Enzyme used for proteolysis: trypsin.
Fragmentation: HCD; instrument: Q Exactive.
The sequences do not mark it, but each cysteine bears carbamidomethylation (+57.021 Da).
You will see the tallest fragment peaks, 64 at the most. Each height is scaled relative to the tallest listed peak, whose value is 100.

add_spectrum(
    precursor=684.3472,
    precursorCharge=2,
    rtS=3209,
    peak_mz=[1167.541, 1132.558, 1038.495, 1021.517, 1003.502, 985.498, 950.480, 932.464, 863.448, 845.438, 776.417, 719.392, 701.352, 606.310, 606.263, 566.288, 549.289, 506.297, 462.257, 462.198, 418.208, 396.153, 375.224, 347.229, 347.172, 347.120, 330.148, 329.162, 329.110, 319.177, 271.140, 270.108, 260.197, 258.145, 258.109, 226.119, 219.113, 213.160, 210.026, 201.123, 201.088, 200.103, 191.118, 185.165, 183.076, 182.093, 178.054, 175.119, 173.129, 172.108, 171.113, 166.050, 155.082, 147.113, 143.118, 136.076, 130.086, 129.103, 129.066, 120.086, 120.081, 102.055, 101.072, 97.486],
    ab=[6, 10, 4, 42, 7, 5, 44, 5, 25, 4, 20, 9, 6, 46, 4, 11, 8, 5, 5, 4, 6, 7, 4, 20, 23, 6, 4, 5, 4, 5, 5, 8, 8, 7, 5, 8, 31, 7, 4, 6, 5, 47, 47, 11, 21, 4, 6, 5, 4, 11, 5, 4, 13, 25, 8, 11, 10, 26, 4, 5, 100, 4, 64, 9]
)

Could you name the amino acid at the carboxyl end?
Lysine [K].

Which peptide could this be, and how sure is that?
FAQASSGIGSDSLK
Reliability: secure
Other candidates: -

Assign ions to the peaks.
101.07 imm(Q), 120.08 imm(F), 129.10 y1-18, 130.09 y1-17, 143.12 int GI-28, 147.11 y1, 171.11 int GI, 172.11 int AQ-28, 173.13 int SL-28, 191.12 a2, 200.10 int AQ, 201.12 int SL, 219.11 b2, 258.15 int SGI, 260.20 y2, 271.14 int AQA, 319.18 a3, 329.16 b3-18, 330.15 b3-17, 347.12 int GSDS, 347.17 b3, 347.23 y3, 418.21 b4, 462.26 y4, 549.29 y5, 566.29 y12-18^2+, 606.31 y6, 719.39 y7, 776.42 y8, 845.44 y9-18, 863.45 y9, 932.46 y10-18, 950.48 y10, 1003.50 y11-18, 1021.52 y11, 1132.56 y12-17

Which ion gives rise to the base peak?
m/z 120.081 is labelled imm(F), which refers to the immonium ion of phenylalanine.

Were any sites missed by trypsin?
None present.

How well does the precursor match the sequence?
Against the calculated m/z of 684.3437, the error is +5.1 ppm.

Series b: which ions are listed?
b2, b3 and b4.